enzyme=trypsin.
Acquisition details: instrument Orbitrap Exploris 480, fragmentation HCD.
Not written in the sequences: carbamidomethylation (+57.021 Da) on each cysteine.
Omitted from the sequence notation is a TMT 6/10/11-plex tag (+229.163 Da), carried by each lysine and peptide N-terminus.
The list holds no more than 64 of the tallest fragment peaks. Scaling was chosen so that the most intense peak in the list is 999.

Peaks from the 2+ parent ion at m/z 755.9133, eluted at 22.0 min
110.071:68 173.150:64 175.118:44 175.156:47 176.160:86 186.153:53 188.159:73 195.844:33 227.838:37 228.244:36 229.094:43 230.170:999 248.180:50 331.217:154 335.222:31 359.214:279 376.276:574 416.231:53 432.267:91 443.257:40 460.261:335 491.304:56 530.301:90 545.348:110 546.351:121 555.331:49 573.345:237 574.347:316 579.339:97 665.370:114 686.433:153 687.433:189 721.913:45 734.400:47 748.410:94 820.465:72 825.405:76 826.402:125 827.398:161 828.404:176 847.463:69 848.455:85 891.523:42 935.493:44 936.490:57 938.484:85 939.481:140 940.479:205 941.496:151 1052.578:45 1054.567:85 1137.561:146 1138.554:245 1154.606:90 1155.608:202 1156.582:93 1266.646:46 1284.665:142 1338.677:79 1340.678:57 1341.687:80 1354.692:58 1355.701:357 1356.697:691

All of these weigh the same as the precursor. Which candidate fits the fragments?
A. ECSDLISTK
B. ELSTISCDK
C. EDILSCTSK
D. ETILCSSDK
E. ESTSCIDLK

It's D: ETILCSSDK. Counting the matched b and y ions gives 2 for A, 3 for B, 2 for C, 9 for D and 2 for E.

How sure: 0.99
Fragment matches: 230.170 intact tag | 376.276 y1 | 460.261 b2 | 359.214 b1 | 573.345 b3 | 331.217 a1 | 686.433 b4 | 665.370 y4 | 545.348 a3 | 432.267 a2 | 938.484 y6 | 825.405 y5 | 491.304 y2 | 555.331 b3-H2O